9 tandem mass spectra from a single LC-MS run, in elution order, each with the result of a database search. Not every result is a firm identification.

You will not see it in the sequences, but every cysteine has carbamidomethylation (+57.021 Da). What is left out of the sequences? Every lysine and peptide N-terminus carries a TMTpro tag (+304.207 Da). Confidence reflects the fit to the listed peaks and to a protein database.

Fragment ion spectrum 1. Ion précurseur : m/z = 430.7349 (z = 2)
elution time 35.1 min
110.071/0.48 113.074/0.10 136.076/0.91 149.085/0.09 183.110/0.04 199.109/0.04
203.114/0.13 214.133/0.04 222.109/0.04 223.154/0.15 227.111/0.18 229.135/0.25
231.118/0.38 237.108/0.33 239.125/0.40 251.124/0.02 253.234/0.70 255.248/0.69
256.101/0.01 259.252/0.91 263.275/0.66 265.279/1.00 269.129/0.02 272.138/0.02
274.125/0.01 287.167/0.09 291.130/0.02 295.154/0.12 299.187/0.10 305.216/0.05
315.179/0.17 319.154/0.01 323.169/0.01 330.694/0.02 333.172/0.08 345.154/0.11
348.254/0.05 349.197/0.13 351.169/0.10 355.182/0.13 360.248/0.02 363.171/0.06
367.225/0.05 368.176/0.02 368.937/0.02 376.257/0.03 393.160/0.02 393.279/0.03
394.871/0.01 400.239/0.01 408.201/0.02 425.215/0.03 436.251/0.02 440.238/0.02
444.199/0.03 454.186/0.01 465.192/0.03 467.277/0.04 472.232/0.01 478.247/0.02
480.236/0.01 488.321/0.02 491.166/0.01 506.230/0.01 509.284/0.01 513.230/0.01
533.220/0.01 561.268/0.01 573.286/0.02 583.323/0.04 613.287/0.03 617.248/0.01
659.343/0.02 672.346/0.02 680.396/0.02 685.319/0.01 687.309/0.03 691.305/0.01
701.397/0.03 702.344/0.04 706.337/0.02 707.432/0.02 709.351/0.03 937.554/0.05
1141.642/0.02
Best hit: no reliable match

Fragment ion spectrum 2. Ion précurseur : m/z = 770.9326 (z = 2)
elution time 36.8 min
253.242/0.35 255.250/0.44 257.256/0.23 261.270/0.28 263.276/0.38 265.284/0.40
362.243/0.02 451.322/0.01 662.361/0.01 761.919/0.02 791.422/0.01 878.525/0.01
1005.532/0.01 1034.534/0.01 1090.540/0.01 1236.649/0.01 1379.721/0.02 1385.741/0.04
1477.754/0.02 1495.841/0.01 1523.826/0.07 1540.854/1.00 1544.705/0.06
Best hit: GEATQNQGK
ID confidence: 50%
Competing matches: AEGTQNQGK (confidence 10%)
Annotated peaks (best match): 1540.85 p, 362.24 b1, 761.92 p-H2O++, 451.32 y1, 791.42 b5, 1090.54 b8

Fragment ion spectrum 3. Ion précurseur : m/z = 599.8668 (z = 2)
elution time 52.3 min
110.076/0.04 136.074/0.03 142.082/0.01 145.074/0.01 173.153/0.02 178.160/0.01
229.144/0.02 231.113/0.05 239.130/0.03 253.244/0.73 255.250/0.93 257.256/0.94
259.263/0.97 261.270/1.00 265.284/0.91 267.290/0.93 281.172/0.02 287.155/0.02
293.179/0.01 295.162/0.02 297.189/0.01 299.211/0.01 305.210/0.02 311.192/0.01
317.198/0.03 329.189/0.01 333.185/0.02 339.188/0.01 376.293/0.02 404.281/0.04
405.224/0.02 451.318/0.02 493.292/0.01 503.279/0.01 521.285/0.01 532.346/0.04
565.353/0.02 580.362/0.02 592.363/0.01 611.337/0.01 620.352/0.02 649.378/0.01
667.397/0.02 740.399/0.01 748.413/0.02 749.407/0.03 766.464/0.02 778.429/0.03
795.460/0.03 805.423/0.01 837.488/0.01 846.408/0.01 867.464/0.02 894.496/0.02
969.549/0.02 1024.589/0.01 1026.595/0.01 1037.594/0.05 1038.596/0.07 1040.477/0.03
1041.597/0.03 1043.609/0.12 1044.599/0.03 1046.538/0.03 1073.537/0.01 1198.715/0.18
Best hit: unidentified

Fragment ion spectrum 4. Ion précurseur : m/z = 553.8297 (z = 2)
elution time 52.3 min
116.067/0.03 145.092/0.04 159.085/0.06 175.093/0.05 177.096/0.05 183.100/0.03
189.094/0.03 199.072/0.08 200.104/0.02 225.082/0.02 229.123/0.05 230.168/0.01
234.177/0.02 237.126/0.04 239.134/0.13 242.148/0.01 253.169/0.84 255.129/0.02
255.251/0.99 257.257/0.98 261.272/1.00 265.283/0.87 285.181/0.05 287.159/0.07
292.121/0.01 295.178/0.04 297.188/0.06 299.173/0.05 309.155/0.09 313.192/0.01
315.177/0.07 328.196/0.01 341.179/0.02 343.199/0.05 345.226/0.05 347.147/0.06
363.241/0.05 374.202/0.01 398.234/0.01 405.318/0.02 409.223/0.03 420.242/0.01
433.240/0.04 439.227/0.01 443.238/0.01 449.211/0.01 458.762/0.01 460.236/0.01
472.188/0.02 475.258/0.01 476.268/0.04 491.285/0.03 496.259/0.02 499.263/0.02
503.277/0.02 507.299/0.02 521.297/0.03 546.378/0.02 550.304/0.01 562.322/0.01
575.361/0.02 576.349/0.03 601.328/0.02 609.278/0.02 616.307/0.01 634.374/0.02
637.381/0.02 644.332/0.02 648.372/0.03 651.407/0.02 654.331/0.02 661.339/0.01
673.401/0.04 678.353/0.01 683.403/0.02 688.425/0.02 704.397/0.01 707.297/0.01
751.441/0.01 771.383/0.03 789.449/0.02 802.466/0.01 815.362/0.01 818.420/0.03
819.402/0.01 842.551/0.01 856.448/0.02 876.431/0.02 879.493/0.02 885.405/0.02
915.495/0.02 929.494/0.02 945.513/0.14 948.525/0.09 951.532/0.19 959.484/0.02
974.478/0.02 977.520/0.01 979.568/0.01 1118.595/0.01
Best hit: none found

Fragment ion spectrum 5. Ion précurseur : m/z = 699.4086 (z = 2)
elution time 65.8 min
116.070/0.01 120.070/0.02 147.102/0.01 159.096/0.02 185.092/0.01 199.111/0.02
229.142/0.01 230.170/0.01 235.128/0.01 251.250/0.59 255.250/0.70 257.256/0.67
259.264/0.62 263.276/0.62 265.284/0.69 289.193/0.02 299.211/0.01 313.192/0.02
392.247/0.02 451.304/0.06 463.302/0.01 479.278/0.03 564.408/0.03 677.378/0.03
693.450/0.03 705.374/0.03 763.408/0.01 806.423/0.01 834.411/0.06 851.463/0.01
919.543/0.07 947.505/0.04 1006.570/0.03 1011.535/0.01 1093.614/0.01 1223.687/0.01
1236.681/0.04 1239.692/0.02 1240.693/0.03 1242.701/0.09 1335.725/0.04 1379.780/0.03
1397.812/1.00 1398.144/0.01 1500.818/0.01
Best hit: unassigned

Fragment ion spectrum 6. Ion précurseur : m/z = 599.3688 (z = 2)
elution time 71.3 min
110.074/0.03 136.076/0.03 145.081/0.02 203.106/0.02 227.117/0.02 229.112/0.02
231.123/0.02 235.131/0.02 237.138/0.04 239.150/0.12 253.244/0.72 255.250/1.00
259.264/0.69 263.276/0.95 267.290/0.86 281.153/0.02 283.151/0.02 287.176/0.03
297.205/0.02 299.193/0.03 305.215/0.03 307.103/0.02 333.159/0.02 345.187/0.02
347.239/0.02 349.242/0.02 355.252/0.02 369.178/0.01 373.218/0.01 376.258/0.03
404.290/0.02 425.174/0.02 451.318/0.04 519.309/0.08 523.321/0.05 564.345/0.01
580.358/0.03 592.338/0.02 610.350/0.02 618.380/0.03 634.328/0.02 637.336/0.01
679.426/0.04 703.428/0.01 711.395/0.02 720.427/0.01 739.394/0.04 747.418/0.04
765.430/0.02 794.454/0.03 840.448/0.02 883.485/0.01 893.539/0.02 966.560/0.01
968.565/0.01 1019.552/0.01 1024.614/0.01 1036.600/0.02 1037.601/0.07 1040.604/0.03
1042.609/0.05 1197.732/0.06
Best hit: unidentified

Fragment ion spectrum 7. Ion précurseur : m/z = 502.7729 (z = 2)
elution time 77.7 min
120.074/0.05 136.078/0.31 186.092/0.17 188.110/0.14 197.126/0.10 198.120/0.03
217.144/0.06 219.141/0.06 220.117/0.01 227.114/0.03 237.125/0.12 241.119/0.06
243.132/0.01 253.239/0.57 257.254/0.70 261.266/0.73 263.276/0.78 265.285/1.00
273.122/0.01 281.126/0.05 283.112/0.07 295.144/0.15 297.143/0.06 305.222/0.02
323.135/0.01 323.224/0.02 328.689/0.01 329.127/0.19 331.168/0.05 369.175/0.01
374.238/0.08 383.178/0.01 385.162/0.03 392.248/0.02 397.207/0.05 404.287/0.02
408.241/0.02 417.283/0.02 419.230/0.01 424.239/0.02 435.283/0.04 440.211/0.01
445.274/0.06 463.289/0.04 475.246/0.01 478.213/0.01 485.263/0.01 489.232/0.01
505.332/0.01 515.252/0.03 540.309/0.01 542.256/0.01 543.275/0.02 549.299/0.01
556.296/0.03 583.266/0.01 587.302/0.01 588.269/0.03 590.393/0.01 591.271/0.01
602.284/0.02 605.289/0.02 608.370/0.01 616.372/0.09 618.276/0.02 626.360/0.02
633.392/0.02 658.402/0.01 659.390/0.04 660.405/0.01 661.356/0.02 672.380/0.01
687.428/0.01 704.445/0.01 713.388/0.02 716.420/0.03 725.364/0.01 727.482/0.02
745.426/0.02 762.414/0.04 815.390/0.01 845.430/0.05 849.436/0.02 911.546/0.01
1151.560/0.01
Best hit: none found

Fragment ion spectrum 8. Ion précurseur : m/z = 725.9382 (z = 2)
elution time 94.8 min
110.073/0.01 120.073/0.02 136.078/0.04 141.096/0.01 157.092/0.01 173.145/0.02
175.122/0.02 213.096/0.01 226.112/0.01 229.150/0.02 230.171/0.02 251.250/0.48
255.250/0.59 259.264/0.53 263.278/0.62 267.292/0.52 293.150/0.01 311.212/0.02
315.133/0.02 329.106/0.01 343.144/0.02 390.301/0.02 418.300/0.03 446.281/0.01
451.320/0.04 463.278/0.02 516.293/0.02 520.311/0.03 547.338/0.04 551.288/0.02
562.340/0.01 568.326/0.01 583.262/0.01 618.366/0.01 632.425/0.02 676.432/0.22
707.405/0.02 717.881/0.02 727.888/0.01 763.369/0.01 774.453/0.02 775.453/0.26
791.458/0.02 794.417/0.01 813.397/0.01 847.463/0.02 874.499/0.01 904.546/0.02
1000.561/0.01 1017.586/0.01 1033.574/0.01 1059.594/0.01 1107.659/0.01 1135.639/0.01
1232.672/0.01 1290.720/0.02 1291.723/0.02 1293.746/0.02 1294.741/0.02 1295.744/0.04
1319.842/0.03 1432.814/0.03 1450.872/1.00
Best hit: no peptide assigned

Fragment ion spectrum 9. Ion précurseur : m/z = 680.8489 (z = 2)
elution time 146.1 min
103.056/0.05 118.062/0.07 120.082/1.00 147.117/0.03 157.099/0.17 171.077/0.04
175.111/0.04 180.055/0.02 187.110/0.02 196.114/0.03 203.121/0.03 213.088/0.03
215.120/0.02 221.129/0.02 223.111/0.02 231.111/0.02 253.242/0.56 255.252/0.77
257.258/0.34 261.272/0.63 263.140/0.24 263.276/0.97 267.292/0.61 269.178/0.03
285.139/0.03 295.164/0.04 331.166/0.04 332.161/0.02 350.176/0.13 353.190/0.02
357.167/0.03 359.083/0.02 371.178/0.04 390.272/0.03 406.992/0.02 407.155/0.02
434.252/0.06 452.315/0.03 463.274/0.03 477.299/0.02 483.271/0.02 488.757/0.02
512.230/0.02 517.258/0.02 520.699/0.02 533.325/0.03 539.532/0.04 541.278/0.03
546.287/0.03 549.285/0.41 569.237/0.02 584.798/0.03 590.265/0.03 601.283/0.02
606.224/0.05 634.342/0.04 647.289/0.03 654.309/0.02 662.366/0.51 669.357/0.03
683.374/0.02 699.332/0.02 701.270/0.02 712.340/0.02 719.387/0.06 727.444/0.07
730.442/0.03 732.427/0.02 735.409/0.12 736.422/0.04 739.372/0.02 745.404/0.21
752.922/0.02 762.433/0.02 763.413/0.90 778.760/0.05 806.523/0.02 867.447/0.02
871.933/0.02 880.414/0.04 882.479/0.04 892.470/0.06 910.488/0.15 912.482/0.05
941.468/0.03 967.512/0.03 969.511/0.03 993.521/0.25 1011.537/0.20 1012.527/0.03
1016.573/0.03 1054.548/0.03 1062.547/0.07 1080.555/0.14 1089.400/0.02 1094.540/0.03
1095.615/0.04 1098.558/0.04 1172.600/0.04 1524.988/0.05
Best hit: unassigned

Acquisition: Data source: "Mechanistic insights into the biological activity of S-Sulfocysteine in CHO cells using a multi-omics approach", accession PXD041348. Species: Cricetulus griseus. The proteins had been digested by trypsin. MS/MS acquired on timsTOF Pro.